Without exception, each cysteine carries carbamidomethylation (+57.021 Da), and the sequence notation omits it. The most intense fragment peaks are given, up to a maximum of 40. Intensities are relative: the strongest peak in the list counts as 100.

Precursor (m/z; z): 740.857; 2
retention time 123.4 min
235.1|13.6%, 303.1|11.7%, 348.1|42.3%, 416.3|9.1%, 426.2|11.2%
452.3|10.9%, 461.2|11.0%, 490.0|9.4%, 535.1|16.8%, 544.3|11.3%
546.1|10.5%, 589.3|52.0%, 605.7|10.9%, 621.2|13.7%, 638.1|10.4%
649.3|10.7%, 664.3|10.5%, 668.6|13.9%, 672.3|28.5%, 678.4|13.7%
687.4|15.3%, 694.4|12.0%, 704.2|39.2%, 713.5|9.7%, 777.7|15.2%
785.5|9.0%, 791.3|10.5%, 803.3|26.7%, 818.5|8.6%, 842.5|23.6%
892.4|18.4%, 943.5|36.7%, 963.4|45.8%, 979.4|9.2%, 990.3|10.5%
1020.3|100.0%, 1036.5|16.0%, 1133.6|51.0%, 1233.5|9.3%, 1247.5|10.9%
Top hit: SFIIGCVDPEESK
Chance of being right: 99%
Alternatives: n/a
Mods: only the fixed ones; Molecular formula: C64H101N15O23S; Calculated monoisotopic mass: 1479.6915 Da; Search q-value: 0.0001; Protein match: Cytochrome b5, putative (CGC20_30850, A0A3Q8I926); Protein positions: 75-87; Precursor neutral mass: 1479.699 Da
Annotation:
ion	m/z
y9	1020.3
y5	589.3
y10	1133.6
y8	963.4
b3	348.1
y6	704.2
y7	803.3
b8	892.4
b6	678.4
b2	235.1
b4	461.2
b11	1247.5

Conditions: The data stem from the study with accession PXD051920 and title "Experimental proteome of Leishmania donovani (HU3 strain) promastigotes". The material is from Leishmania donovani. Recorded for this sample: strain: HU3; material: promastigote cells; time: mid-logarithmic growth phase; medium: RPMI with 10% fetal bovine serum and hemin. Cleavage enzyme: trypsin. Data were collected on LTQ Orbitrap Velos. Fragment masses are of low resolution, good to about 0.5 m/z.